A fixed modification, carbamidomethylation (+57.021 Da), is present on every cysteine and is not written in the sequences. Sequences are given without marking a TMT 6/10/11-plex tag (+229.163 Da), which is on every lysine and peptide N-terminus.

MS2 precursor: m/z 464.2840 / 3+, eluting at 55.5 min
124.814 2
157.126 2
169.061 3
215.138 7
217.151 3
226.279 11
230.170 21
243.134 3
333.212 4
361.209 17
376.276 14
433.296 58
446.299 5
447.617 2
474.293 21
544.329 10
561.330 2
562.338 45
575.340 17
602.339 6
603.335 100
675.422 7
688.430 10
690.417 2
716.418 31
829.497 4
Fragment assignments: 376.276 y1, 433.296 y2, 217.151 y2++, 562.338 y3, 675.422 y4, 361.209 b1, 474.293 b2, 603.335 b3, 716.418 b4, 829.497 b5, 544.329 y3-H2O, 333.212 a1, 446.299 a2, 575.340 a3, 215.138 LE-CO internal, 243.134 LE internal, 230.170 intact tag
Sequence: MLEILEGK
Reliability: 0.99
Next best: none
Mods: only the fixed ones
Molecular formula: C57[13C]8H113N11[15N]2O17S
Share of listed intensity explained: 90%
Cleavages seen: 7 of 7
Observed mass: 1389.830 Da
Stretches of unproven order: none

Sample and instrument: The sample was obtained from Homo sapiens. Sample details: strain: SaOS-2; material: osteosarcoma cells; tmt mix: MST4 overexpression and empty vector control, three replicates each. Digest: trypsin. Precursors were fragmented using HCD; instrument: Orbitrap Fusion.